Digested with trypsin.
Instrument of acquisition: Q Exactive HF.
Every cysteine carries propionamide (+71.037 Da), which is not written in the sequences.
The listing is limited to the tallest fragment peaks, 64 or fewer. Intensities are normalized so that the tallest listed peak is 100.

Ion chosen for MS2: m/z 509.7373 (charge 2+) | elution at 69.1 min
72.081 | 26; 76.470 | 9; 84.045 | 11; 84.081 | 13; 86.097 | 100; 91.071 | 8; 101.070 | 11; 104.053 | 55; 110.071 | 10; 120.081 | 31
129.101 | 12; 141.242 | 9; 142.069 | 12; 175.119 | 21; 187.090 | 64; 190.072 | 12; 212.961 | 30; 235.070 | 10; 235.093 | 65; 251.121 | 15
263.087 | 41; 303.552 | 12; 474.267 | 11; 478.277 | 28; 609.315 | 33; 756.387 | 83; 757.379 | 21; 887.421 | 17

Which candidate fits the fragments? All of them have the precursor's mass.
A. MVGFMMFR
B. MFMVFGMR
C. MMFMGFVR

Answer: C, MMFMGFVR. Matched b and y fragment ions: 2 for A, 3 for B and 6 for C.

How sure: secure
Peak assignments:
72.081  immonium V
104.053  immonium M
120.081  immonium F
175.119  y1
235.093  a2
263.087  b2
478.277  y4
609.315  y5
756.387  y6
887.421  y7